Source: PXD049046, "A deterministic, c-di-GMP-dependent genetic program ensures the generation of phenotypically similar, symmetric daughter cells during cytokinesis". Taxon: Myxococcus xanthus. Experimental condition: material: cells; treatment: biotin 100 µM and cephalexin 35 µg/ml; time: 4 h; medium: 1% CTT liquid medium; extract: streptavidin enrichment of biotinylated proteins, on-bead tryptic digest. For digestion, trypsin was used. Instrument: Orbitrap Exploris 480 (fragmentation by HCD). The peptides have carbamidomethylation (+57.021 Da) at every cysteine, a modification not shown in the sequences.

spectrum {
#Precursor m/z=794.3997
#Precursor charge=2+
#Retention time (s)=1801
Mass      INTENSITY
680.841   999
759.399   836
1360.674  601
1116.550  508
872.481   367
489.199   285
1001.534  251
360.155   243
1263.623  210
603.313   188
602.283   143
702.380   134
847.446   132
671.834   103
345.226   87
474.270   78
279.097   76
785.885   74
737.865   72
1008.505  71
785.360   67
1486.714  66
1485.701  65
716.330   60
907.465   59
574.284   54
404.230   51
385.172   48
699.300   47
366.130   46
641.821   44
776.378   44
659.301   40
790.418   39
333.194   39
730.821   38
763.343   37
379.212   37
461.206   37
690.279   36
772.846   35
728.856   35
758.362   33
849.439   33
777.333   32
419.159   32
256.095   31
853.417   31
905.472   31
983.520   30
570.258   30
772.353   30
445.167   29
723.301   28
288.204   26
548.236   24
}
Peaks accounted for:
y2	288.204
y3	345.226
PFD internal	360.155
y4	474.270
PFDE internal	489.199
b5-NH3	570.258
PFDEI internal	602.283
y5	603.313
PFDEIG internal	659.301
y12-H2O^2+	671.834
y12^2+	680.841
b6-NH3	699.300
y6	702.380
b6	716.330
y13-H2O^2+	728.856
y13^2+	737.865
y7	759.399
precursor-NH3^2+	785.885
y8	872.481
y9-H2O	983.520
y9	1001.534
y10	1116.550
y11	1263.623
y12	1360.674
Proposed peptides: {"INPFDEIGVEEGLR": "probable"}
Theoretical neutral mass: 1586.7940 Da | Explained intensity: 79% | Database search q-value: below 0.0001 | Order taken from the database: L13-R14